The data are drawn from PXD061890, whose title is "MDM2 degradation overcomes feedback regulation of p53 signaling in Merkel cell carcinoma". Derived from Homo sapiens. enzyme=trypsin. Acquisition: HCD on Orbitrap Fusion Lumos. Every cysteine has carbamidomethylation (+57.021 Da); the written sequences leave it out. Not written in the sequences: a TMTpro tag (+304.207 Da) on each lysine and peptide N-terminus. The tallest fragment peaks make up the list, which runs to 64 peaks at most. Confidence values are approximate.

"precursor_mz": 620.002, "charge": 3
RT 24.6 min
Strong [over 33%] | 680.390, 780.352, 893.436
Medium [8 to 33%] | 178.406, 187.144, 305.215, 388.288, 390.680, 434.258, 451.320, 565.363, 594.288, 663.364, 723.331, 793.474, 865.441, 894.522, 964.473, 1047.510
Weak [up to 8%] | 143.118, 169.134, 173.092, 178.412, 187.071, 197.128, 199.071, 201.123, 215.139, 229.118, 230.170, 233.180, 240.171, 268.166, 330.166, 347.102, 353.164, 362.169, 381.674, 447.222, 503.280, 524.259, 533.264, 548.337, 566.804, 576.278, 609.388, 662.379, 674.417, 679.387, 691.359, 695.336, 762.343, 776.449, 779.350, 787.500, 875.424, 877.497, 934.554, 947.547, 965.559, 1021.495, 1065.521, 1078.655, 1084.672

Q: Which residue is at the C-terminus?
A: Lysine, i.e. K.

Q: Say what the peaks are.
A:
451.320 y1
565.363 y2
680.390 y3
793.474 y4
894.522 y5
965.559 y6
434.258 b1
594.288 b2
723.331 b3
780.352 b4
893.436 b5
964.473 b6
1065.521 b7
548.337 y2-NH3
662.379 y3-H2O
663.364 y3-NH3
776.449 y4-NH3
877.497 y5-NH3
947.547 y6-H2O
576.278 b2-H2O
762.343 b4-H2O
875.424 b5-H2O
1047.510 b7-H2O
695.336 a3
865.441 a5
173.092 internal AT
187.071 internal EG
187.144 internal TL-CO
197.128 internal TL-H2O
201.123 internal LD-CO
215.139 internal TL
229.118 internal LD
330.166 internal TLD
347.102 internal CEG
305.215 cleaved tag

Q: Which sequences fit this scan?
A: ECEGLATLDNK
Certainty: 0.99

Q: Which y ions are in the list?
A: y1, y2, y3, y4, y5 and y6.

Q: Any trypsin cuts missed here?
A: Zero.